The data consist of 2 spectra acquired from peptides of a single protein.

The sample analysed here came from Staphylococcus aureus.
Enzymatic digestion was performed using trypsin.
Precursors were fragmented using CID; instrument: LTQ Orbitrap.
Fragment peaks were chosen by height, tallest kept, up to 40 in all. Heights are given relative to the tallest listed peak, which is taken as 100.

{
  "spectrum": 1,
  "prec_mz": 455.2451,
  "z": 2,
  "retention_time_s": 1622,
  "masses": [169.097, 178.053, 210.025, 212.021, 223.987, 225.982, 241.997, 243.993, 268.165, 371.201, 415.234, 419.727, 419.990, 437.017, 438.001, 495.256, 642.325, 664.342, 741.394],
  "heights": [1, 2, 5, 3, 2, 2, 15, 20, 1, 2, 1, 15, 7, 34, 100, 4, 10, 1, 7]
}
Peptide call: APVFSFNK (almost certain)
Fragment matches: {"y7^2": 419.73, "y5": 642.33, "y6": 741.39, "y4": 495.26, "y6^2": 371.20, "b3": 268.17, "b2": 169.10, "b4": 415.23}

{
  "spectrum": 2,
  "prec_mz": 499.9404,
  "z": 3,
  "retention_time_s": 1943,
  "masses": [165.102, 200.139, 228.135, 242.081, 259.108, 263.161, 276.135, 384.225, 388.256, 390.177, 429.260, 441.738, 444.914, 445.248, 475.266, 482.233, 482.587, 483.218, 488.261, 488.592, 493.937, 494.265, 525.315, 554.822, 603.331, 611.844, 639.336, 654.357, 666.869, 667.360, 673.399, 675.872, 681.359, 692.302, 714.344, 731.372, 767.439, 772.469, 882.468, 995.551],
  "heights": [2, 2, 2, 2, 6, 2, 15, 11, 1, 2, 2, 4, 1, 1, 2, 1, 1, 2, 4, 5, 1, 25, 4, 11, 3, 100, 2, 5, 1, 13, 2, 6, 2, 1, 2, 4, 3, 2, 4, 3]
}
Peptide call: FQNIIDIEHQLK (almost certain)
Fragment matches: {"y10^2": 611.84, "precursor-17^3": 494.27, "b2": 276.14, "y9^2": 554.82, "y6^2": 384.23, "b2-17": 259.11, "y11^2": 675.87, "y5": 654.36, "y4": 525.32, "y7": 882.47, "b6": 731.37, "y7^2": 441.74, "y8": 995.55, "y10-17^2": 603.33, "y6": 767.44, "internal NI-28": 200.14, "b3": 390.18, "y4^2": 263.16, "b6-17": 714.34, "internal NI": 228.14, "y11-18^2": 666.87, "precursor-18^3": 493.94, "y3": 388.26}

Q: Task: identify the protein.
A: Carbamoyl phosphate synthase large chain (carB, P63739).

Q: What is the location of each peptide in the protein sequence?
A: FQNIIDIEHQLK (462-473), APVFSFNK (885-892).

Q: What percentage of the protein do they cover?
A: Coverage: 20 of 1057 residues, 2%.